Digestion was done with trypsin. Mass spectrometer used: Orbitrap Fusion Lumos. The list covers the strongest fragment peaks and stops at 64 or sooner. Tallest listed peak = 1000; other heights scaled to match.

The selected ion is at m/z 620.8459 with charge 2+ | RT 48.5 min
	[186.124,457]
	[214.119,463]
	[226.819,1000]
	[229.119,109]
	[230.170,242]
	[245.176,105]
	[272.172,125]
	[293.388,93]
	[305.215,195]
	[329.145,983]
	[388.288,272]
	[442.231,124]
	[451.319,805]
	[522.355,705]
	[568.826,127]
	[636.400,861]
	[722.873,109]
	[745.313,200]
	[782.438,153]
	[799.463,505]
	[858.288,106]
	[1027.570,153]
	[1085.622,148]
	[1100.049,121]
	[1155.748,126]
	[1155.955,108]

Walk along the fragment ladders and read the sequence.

Precursor record: m/z 620.8459 | charge 2+ | neutral mass 1239.677 Da.

y ladder, read from the C-terminal end, beginning with water plus a proton (19.018):
y1 451.319: +432.301 = K(+304.21)
y2 522.355: +71.036 = A
y3 636.400: +114.045 = N
y4 799.463: +163.063 = Y
y6 1027.570: +228.107 = perhaps D + L/I, or E + V, or M + P (order unknown)
From the final y ion to the whole peptide (MH+): 213.11 = perhaps G + R, or N + V (order unknown)

The b ladder begins at 1.007 (a proton) and is read from the N-terminus:
b2 214.119: +213.112 = perhaps G + R, or N + V (order unknown)
b3 329.145: +115.026 = D
b4 442.231: +113.086 = L/I

Reading, N- to C-terminus: <gap 213.112>DLYNAK[TMTpro] (unresolved stretches are given as masses). Read L as L or I.

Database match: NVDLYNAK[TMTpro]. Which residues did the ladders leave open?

The gap of 213.112 is NV, calculated 213.111.
Calculated mass 1239.678 Da; observed 1239.677 Da.

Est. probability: 99%
Matched peaks: 186.12 = a2, 214.12 = b2, 229.12 = DL internal, 305.22 = intact tag, 329.15 = b3, 442.23 = b4, 451.32 = y1, 522.36 = y2, 636.40 = y3, 782.44 = y4-NH3, 799.46 = y4, 1027.57 = y6